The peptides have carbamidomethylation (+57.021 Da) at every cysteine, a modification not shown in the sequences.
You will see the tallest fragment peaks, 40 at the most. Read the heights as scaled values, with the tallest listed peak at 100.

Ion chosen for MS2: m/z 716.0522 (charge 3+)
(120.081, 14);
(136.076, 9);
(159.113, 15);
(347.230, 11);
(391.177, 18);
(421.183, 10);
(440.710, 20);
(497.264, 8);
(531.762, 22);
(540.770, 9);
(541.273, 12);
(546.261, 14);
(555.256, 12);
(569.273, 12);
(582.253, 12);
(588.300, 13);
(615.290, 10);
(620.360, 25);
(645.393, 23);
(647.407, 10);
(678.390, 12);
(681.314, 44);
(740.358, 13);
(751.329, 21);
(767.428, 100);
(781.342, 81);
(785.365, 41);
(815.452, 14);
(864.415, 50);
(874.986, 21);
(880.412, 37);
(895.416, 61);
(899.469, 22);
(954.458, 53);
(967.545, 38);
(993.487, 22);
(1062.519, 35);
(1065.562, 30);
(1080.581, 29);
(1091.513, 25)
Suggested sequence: SVPDARDPEVLSLFSSVVTK (confidence 60%)
Neutral mass: 2145.135 Da
Interpreted peaks: y3 (347.230); y6 (620.360); y7 (767.428); y9 (967.545); a2 (159.113); Imm-F (120.081)

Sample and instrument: Organism(s): Polytomella sp. SAG 198.80. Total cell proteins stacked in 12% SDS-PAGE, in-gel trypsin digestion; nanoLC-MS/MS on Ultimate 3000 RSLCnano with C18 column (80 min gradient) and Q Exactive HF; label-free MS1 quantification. Recorded for this sample: strain: SAG 198.80; material: cells; medium: HBP medium with butyrate (1 gC/L); time: exponential growth phase. The proteins had been digested by trypsin. Note that the instrument was Q Exactive HF.